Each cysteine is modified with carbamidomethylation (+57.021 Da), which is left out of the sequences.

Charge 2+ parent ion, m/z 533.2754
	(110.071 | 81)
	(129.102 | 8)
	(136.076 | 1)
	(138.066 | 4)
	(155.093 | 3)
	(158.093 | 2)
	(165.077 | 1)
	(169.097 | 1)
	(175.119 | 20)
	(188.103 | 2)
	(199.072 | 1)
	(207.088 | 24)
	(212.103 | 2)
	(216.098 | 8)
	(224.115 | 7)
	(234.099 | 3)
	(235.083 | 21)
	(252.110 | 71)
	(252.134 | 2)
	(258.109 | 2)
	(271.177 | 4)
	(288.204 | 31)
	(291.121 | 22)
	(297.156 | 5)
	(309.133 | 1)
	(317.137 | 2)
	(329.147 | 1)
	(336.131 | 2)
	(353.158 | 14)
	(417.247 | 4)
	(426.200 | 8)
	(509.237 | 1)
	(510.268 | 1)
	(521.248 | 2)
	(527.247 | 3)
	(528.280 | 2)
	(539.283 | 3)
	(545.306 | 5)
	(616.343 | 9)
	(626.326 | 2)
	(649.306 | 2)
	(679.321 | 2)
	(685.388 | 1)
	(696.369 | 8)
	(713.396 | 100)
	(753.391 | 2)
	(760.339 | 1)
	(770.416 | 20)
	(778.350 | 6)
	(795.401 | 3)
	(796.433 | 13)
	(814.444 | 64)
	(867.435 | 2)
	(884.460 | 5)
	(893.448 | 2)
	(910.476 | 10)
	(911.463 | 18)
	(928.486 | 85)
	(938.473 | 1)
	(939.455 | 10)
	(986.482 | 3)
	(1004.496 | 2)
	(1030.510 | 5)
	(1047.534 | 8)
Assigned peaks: y1+ at 175.12; y2+ at 288.20; y3+ at 417.25; y4+ at 545.31; y5+ at 616.34; y6+ at 713.40; y7+ at 814.44; y8+ at 928.49; b2+ at 252.11; b3+ at 353.16; b5+ at 521.25; b6+ at 649.31; b7+ at 778.35; y1-NH3+ at 158.09; y2-NH3+ at 271.18; y4-NH3+ at 528.28; y6-NH3+ at 696.37; y7-H2O+ at 796.43; y8-H2O+ at 910.48; y8-NH3+ at 911.46; b2-H2O+ at 234.10; b2-NH3+ at 235.08; b3-NH3+ at 336.13; b7-H2O+ at 760.34; a2+ at 224.12; int. PA at 169.10; int. NT-CO at 188.10; int. NT at 216.10; int. QE at 258.11; int. PAQ at 297.16; int. AQE at 329.15; int. PAQE at 426.20; int. PAQEI at 539.28; imm H at 110.07
Rank 1: HNTPAQEIR
Probability: 0.99
Modifications: none
Precursor mass error: -0.1 ppm
Intensity explained: 81%
Bond coverage: 8 of 8
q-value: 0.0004
Protein match: Probable pyruvate dehydrogenase E1 component subunit alpha, mitochondrial (pdha-1, P52899)
Observed mass: 1064.536 Da
Cleavage: one end was not made by the enzyme

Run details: Sample from Caenorhabditis elegans. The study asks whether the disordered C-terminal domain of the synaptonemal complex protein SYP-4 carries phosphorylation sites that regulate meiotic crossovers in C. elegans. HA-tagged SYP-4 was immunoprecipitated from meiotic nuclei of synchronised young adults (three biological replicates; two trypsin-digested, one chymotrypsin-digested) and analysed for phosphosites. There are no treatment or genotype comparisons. Experimental condition: strain: syp-4::ha(ie29); gfp::cosa-1(meIs8); genotype: HA-tagged SYP-4, GFP-tagged COSA-1; material: meiotic nuclei from germline; time: young adult (48 hours after L1); medium: peptone-enriched nematode growth medium with E. coli OP50; treatment: bait: anti-HA antibody (SYP-4::HA); extract: anti-HA immunoprecipitation, in-gel digestion. For digestion, chymotrypsin was used.